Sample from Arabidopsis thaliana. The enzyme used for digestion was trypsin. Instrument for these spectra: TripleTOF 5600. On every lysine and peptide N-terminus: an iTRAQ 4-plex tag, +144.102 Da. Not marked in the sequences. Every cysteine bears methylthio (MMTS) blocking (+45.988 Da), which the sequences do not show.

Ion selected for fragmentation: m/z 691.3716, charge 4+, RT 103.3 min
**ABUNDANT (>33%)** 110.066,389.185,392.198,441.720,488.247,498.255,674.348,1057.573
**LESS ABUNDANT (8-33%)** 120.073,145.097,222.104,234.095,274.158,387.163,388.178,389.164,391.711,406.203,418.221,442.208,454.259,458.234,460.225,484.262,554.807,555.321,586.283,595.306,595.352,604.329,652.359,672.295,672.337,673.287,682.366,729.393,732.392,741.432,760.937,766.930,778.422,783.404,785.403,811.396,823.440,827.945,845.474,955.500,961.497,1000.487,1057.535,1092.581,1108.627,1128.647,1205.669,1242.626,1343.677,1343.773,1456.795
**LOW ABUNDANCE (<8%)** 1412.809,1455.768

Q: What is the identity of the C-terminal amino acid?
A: Arginine (R)

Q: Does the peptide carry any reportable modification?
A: No modification to report.

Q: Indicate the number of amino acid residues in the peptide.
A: 23 amino acid residues.

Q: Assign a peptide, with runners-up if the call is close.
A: EDVWHALIVVITNAPDLHGYTVR
Match probability: 99%

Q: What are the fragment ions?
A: 732.392 = y6, 845.474 = y7, 1057.535 = y9, 1242.626 = y11, 1343.677 = y12, 672.337 = y12++, 778.422 = y14++, 827.945 = y15++, 274.158 = b1, 389.185 = b2, 488.247 = b3, 811.396 = b5, 406.203 = b5++, 441.720 = b6++, 498.255 = b7++, 554.807 = b8++, 604.329 = b9++, 760.937 = b12++

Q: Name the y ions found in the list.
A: y6, y7, y9, y11, y12, y14 and y15.

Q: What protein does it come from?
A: AP-1 complex subunit gamma-2 (At1g60070, Q9ZUI6), residues 439 to 461; it is shared, with other genes numbering 3.

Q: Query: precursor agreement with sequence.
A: Compared with the calculated m/z (691.3741), the error amounts to -3.6 ppm.